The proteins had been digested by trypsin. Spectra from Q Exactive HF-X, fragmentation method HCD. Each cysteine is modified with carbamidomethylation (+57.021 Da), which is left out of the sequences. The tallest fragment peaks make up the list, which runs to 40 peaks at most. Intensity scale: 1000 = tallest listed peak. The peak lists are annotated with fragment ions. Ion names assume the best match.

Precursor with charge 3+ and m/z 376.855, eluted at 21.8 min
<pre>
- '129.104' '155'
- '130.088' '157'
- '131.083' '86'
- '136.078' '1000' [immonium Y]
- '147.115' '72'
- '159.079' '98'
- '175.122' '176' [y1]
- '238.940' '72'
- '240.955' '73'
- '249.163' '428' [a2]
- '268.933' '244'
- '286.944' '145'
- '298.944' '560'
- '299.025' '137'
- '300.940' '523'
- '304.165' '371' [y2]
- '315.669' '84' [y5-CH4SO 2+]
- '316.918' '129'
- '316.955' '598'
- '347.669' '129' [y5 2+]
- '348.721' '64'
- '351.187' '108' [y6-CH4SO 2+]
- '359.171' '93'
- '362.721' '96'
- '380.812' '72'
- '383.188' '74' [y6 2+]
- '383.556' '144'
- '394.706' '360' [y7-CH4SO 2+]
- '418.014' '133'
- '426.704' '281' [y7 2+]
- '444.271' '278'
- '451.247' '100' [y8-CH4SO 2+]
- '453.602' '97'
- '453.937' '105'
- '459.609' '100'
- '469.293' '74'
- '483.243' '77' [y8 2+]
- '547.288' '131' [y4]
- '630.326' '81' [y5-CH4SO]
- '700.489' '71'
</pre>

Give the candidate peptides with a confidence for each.
YISAM(+15.99)KDER - almost certain, 99%

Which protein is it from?
6-phosphogluconate dehydrogenase, decarboxylating (gndA, A0AAW9K7Q2, Carnobacterium maltaromaticum), residues 290 to 298.

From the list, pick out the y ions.
y1, y2, y4, y5, y6, y7 and y8.

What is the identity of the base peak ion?
The ion at m/z 136.078 is immonium Y, corresponding to the immonium ion of tyrosine.

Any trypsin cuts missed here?
The count is 1, after K6.